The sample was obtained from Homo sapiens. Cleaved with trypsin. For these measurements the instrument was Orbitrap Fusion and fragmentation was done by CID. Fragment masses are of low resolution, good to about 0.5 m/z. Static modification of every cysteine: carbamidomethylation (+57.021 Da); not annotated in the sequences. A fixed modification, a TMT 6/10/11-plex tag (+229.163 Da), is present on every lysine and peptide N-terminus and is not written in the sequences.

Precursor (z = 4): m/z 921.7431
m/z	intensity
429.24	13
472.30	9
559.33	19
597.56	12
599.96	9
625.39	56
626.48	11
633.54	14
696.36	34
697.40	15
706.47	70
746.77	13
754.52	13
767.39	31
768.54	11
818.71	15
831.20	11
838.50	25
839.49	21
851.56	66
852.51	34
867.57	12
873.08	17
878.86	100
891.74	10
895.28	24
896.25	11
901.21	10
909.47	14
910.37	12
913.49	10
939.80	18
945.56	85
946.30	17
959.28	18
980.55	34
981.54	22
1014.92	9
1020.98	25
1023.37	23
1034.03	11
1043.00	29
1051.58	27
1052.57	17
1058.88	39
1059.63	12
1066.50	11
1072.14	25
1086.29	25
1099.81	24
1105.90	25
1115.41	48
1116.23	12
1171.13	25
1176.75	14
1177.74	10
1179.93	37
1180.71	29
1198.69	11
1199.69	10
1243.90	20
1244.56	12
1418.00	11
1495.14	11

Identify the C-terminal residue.
Arginine, R.

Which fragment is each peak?
y4	472.30
y5 +S	559.33
y6 +H	696.36
y7 +A	767.39
y8 +A	838.50
y9 +A	909.47
y10 +A	980.55
y11 +A	1051.58
y12 +F	1198.69
y12^2	599.96
y24^3	945.56
b3 +AGA	429.24
b5 +PV	625.39
b7 +PE	851.56
b12^2	831.20
b13^2 +Q	895.28
b14^2 +Q	959.28
b15^2 +Q	1023.37
b16^2 +A	1058.88
b17^2 +L	1115.41
b18^2 +E	1179.93
b19^2 +Q	1243.90
b25^2	1495.14
b5 isotope	626.48
y6 isotope	697.40
y7 isotope	768.54
b7 isotope	852.51
y10 isotope	981.54
y11 isotope	1052.57
y12 isotope	1199.69

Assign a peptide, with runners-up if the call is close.
AGAPVPEPPKEEQQQALEQFAAAAAHSTPVR
Estimated probability: 0.99

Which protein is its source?
Band 4.1-like protein 3 (EPB41L3, Q9Y2J2), residues 29 to 59.

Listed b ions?
b3, b5, b7, b12, b13, b14, b15, b16, b17, b18, b19 and b25.

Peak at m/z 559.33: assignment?
m/z 559.33: y5, the last 5 residues (STPVR), charge 1+.

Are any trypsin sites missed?
Count: 1. Location: after K10.